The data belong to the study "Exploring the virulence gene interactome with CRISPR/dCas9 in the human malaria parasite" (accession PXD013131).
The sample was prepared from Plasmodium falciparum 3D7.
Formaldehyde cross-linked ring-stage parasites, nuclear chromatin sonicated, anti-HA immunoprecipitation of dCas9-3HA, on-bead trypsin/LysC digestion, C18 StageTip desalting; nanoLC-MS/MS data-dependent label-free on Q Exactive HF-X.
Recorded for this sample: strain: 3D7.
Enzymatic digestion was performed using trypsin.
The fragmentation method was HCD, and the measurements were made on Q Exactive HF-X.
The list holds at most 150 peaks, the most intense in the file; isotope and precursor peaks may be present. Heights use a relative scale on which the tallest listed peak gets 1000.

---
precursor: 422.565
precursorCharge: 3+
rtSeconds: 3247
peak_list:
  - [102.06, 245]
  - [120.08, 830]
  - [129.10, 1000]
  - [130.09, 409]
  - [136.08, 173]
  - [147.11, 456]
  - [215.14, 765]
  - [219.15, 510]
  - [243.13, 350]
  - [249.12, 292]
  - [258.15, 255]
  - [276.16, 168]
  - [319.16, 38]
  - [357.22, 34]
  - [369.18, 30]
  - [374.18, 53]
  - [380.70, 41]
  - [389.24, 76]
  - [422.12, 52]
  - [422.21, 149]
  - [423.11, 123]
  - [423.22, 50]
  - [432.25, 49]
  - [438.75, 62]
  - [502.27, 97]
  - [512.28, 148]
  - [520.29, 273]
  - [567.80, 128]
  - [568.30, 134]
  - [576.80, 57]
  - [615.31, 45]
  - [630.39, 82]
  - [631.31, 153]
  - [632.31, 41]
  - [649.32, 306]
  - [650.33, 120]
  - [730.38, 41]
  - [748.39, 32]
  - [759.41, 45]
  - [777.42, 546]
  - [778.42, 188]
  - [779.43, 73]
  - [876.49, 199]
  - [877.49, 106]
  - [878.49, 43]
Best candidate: LEFVKEMLEK - 99%
Modified residues: none
Theoretical neutral mass: 1264.6737 Da
Matched intensity: 81%
Cleavages seen: 9 of 9
Source protein: 60S ribosomal protein L3 (PF3D7_1027800, Q8IJC6)
Residues: 189-198
Taxon: Plasmodium falciparum
Peak annotations: y1+ at 147.11, y2+ at 276.16, y3+ at 389.24, y4+ at 520.29, y5+ at 649.32, y6+ at 777.42, y7+ at 876.49, y7++ at 438.75, y8++ at 512.28, y9++ at 576.80, b2+ at 243.13, y1-H2O+ at 129.10, y1-NH3+ at 130.09, y2-H2O+ at 258.15, y4-H2O+ at 502.27, y5-H2O+ at 631.31, y6-H2O+ at 759.41, y6-NH3++ at 380.70, y9-H2O++ at 567.80, a2+ at 215.14, internal-EML at 374.18, imm. E at 102.06, imm. F at 120.08, y9-H2O++ 13C at 568.30, y5-H2O+ 13C at 632.31, y5+ 13C at 650.33, y6+ 13C at 778.42, y6+ 13C2 at 779.43, y7+ 13C at 877.49, y7+ 13C2 at 878.49